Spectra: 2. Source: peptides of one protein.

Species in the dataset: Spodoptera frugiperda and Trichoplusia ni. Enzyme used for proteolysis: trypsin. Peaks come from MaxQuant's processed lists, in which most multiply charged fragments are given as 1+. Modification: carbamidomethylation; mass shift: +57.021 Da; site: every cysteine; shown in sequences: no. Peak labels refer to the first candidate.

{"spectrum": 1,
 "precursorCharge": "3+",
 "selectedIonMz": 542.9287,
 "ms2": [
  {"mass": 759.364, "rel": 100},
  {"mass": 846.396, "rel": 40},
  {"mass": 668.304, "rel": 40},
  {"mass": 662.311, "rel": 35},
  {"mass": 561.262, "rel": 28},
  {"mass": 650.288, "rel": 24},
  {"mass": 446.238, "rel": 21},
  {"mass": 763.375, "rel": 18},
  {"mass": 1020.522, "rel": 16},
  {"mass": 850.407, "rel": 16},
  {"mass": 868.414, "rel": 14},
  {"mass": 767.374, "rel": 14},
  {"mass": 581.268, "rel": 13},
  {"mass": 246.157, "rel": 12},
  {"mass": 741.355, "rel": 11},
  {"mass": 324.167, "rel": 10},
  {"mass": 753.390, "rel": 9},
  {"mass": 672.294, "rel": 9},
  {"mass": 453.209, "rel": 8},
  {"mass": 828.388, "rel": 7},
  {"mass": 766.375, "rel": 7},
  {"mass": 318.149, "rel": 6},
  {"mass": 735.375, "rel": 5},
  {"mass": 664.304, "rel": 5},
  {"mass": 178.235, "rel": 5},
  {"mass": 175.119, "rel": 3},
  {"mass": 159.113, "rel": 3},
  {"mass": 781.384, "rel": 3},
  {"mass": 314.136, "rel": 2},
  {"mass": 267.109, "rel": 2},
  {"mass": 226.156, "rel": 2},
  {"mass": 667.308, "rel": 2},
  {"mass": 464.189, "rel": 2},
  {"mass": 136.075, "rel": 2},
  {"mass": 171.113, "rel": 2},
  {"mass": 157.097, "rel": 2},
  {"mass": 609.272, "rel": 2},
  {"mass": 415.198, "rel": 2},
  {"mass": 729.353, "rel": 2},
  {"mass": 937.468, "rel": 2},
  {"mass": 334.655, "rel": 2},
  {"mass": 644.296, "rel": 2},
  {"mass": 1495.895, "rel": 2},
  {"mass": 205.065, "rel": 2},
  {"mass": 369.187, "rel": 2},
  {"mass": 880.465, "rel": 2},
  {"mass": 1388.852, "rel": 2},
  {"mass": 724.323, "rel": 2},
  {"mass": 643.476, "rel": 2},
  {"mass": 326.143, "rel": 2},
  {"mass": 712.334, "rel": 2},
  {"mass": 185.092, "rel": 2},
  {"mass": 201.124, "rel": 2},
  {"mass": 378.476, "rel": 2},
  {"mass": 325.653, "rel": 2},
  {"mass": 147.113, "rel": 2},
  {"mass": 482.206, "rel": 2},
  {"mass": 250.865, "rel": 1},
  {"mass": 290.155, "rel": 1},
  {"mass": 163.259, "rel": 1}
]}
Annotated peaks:
* 175.119 = y1
* 246.157 = y2
* 446.238 = y4
* 561.262 = y5
* 662.311 = y6
* 759.364 = y7
* 846.396 = y8
* 324.167 = b3
* 453.209 = b4
* 581.268 = b5
* 668.304 = b6
* 334.655 = b6^2+
* 781.384 = b7
* 868.414 = b8
* 644.296 = y6-18
* 741.355 = y7-18
* 828.388 = y8-18
* 650.288 = b6-18
* 326.143 = b6-17^2+
* 763.375 = b7-18
* 850.407 = b8-18
* 159.113 = a2
* 753.390 = a7
* 157.097 = internal SP-28
* 185.092 = internal SP
* 201.124 = internal SI
* 267.109 = internal HE
* 314.136 = internal PTD
Possible peptides:
- SVHEQSISPTDAEAR | 0.99

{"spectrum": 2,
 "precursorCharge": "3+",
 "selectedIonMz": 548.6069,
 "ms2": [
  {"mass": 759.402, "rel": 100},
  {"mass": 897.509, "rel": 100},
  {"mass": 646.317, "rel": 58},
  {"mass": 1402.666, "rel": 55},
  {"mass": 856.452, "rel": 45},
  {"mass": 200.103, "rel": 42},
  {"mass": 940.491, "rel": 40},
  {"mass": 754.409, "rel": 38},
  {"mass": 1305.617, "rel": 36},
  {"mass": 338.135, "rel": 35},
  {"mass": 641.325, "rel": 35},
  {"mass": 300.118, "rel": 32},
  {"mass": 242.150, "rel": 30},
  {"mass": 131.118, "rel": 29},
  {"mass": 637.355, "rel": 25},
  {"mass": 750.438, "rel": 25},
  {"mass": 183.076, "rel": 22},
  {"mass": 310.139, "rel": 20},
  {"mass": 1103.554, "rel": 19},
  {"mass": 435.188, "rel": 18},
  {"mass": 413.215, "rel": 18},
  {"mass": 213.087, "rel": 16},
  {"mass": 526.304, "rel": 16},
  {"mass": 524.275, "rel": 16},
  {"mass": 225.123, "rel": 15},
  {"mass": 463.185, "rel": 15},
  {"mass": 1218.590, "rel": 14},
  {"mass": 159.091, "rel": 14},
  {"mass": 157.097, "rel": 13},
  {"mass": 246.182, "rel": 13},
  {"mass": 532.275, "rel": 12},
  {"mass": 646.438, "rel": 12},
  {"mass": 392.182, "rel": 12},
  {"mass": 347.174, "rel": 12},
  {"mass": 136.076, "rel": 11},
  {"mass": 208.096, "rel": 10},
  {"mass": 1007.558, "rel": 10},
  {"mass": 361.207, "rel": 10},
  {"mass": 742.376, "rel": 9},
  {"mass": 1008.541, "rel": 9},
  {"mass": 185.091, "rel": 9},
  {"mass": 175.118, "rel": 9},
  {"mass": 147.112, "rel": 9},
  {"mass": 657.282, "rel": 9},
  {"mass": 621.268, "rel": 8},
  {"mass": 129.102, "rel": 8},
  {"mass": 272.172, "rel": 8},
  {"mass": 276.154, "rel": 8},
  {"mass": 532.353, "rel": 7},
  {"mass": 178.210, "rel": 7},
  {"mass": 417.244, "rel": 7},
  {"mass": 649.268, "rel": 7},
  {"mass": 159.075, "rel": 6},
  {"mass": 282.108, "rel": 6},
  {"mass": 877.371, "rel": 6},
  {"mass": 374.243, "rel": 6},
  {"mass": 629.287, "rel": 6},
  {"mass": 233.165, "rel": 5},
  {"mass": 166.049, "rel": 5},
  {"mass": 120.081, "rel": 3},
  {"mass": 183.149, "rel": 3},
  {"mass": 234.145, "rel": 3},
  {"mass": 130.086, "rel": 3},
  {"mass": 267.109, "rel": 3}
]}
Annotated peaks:
* 147.112 = y1
* 276.154 = y2
* 413.215 = y3
* 526.304 = y4
* 641.325 = y5
* 754.409 = y6
* 940.491 = y7
* 1103.554 = y8
* 1218.590 = y9
* 1305.617 = y10
* 1402.666 = y11
* 242.150 = b2
* 129.102 = y1-18
* 130.086 = y1-17
* 225.123 = b2-17
* 282.108 = internal PSD-18
* 300.118 = internal PSD
* 463.185 = internal PSDY
* 136.076 = imm Y
* 159.091 = imm W
Possible peptides:
- LQPSDYWLDLHEK | 0.99

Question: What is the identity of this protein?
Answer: Uncharacterized protein LOC113491951 (LOC113491951, A0A7E5V9L1, Trichoplusia ni).

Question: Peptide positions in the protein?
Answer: LQPSDYWLDLHEK (149-161), SVHEQSISPTDAEAR (310-324).

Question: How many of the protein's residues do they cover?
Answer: 4% (28 of 728 residues).